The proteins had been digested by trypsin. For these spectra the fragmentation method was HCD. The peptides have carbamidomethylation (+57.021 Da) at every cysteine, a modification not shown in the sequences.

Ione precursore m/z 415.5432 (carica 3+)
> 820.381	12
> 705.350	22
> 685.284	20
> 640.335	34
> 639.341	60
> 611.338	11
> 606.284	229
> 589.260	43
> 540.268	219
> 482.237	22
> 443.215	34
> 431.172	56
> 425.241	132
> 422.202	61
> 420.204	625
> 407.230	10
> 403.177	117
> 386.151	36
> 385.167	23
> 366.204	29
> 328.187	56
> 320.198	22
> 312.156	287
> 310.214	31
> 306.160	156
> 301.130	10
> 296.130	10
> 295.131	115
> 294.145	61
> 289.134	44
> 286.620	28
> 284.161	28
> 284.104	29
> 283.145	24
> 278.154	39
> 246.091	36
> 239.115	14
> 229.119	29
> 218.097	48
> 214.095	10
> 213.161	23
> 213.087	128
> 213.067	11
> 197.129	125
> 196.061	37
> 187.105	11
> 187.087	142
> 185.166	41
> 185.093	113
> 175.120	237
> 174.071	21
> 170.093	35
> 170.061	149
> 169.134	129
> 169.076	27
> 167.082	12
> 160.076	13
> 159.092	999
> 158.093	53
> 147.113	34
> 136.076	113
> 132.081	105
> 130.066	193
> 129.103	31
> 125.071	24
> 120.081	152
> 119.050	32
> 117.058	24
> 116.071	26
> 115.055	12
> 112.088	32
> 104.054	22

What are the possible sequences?
DPVLDVWNMR
P(correct): 0.99

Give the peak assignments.
104.054 [Imm-M], 112.088 [Imm-R-NH3], 158.093 [y1-NH3], 159.092 [Imm-W], 169.134 [internal-PV-CO], 175.120 [y1], 185.093 [a2], 185.166 [internal-VL-CO], 197.129 [internal-PV], 213.087 [b2], 213.161 [internal-VL], 218.097 [internal-NM-CO], 229.119 [internal-LD], 246.091 [internal-NM], 284.161 [a3], 289.134 [y2-NH3], 294.145 [b3-H2O], 295.131 [y4-NH3 2+], 301.130 [internal-WN], 306.160 [y2], 310.214 [internal-PVL], 312.156 [b3], 328.187 [internal-VLD], 403.177 [y3-NH3], 407.230 [b4-H2O], 420.204 [y3], 425.241 [b4], 540.268 [b5], 589.260 [y4-NH3], 606.284 [y4], 611.338 [a6], 639.341 [b6], 705.350 [y5], 820.381 [y6]

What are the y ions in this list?
y1, y2, y3, y4, y5 and y6.

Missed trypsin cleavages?
None.